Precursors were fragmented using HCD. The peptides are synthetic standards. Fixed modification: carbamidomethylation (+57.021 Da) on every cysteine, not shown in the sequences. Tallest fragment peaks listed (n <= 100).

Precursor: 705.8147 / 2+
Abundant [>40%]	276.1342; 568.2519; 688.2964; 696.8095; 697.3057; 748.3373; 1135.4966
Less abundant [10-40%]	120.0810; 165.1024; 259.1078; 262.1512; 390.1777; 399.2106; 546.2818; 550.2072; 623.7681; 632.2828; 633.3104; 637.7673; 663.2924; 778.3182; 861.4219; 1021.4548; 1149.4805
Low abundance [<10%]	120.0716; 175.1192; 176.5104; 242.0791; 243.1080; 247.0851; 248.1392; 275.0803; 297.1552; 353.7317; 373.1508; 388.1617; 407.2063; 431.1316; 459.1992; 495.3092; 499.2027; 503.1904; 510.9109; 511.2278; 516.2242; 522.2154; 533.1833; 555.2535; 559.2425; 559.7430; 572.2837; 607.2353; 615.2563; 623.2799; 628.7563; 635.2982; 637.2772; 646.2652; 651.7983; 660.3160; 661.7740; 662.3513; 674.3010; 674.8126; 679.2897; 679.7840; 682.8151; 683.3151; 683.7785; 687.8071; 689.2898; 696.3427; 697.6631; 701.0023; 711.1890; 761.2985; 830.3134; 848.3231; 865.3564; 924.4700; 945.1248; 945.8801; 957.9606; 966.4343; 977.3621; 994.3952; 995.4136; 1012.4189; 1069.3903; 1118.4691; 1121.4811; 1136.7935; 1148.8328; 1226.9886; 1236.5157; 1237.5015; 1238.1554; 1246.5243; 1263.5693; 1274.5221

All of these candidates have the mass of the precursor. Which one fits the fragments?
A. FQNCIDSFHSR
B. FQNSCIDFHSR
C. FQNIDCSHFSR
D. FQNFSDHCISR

Answer: A, FQNCIDSFHSR. The b and y ions that match come to 21 for A, 16 for B, 16 for C and 12 for D.

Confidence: confident
Peaks accounted for: 120.0810 is F immonium; 175.1192 is y1; 243.1080 is QN internal; 247.0851 is NC-CO internal; 248.1392 is a2; 259.1078 is b2-NH3; 262.1512 is y2; 275.0803 is NC internal; 276.1342 is b2; 373.1508 is b3-NH3; 390.1777 is b3; 399.2106 is y3; 459.1992 is SFHS internal; 503.1904 is NCID internal; 511.2278 is y8^2; 516.2242 is QNCI internal; 522.2154 is a4; 533.1833 is b4-NH3; 546.2818 is y4; 550.2072 is b4; 559.2425 is y9-H2O^2; 559.7430 is y9-NH3^2; 568.2519 is y9^2; 623.2799 is y10-H2O^2; 623.7681 is y10-NH3^2; 632.2828 is y10^2; 633.3104 is y5; 635.2982 is a5; 646.2652 is b5-NH3; 663.2924 is b5; 696.8095 is precursor-H2O^2; 697.3057 is precursor-NH3^2; 748.3373 is y6; 761.2985 is b6-NH3; 778.3182 is b6; 848.3231 is b7-NH3; 861.4219 is y7; 865.3564 is b7; 1012.4189 is b8; 1021.4548 is y8; 1118.4691 is y9-NH3; 1121.4811 is a9; 1135.4966 is y9; 1149.4805 is b9; 1236.5157 is b10; 1246.5243 is y10-NH3